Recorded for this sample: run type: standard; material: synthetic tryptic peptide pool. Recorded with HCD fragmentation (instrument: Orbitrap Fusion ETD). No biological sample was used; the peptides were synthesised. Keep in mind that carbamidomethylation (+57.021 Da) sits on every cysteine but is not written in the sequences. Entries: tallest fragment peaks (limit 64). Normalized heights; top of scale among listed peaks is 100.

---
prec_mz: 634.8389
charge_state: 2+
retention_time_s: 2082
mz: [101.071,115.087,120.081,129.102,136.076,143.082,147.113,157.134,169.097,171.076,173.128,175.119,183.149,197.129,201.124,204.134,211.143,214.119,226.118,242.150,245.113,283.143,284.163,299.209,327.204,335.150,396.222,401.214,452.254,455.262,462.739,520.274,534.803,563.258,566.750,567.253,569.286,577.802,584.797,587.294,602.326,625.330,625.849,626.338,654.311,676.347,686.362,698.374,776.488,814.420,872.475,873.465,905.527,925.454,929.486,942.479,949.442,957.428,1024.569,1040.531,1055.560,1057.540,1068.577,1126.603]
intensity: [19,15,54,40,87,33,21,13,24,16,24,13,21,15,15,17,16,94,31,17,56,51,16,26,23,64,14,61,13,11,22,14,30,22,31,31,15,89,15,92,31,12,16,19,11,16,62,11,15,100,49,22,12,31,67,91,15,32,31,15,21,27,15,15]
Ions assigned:
101.071 → immonium Q
115.087 → a2
143.082 → b2
214.119 → b3
242.150 → internal LQ
245.113 → y2
299.209 → a4
327.204 → b4
401.214 → y3
455.262 → b5
462.739 → y7-H2O^2+
569.286 → y4-H2O
587.294 → y4
686.362 → y5
814.420 → y6
925.454 → y7-NH3
942.479 → y7
1024.569 → b9
1055.560 → y8
1126.603 → y9
Suggested sequence: AAALQQVWRPE 0.99
Modifications: none
Theoretical neutral mass: 1267.6673 Da
Specificity: one end was not made by the enzyme